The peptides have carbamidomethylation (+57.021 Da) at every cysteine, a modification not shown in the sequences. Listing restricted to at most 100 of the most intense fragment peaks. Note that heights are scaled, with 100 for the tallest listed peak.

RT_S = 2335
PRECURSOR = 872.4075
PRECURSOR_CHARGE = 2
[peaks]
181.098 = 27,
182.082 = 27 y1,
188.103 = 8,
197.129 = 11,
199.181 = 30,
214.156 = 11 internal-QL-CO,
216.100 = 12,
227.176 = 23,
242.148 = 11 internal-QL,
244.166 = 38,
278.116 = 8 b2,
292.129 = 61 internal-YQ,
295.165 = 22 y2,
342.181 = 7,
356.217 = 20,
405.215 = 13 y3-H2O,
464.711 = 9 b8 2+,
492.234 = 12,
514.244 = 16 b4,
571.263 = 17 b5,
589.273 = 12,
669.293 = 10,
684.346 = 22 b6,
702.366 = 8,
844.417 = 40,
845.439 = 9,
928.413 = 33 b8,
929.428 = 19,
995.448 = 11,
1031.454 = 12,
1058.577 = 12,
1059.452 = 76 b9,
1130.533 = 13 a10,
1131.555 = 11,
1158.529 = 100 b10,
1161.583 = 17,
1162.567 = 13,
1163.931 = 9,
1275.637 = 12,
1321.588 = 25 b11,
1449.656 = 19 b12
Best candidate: YNVHGIEDMVYQLY, secure
Error: +1.7 ppm | Matched intensity: 56% | Cleavages seen: 10 of 13 | Neutral mass: 1742.800 Da | Cleavage: one end was not made by the enzyme | Residues the ladder does not order: Y1-N2, V3-H4, E7-D8

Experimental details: The sample: organism: Plasmodium falciparum; strain: NF54; extract: streptavidin pull-down of biotinylated proteins; method: nanoLC-MS/MS Orbitrap Exploris 480 DDA positive mode. The peptides result from digestion with trypsin. These are HCD spectra.